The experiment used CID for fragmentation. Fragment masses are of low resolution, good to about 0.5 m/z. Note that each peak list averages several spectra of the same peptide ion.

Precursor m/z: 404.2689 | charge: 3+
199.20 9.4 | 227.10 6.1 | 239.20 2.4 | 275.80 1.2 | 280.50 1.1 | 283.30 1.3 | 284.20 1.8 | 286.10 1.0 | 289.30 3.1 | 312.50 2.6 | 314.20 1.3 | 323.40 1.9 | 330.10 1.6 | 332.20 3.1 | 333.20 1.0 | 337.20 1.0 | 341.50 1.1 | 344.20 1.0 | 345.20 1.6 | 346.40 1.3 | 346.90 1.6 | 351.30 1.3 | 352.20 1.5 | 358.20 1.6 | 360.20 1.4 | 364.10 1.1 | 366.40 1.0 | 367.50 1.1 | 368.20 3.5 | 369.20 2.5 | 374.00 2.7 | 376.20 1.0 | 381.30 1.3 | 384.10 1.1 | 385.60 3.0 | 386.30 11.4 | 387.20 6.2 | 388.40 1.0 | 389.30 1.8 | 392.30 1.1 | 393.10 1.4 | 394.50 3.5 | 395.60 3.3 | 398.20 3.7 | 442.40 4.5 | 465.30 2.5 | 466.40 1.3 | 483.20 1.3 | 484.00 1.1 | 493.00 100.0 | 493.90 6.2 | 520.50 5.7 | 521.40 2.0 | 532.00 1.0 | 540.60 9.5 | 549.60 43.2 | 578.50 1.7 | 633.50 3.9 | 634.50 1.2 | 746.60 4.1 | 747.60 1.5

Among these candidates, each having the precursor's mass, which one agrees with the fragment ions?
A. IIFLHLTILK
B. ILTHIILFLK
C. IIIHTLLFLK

Answer: B
Series b and y, matched ions: 6 for A, 12 for B and 10 for C.

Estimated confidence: very high
Assignments: a2 199.20, b2 227.10, y6²⁺ 374.00, y7²⁺ 442.40, b4 465.30, y8²⁺ 493.00, y4 520.50, y4+i 521.40, y9-H2O²⁺ 540.60, y9²⁺ 549.60, y5 633.50, y5+i 634.50, y6 746.60, y6+i 747.60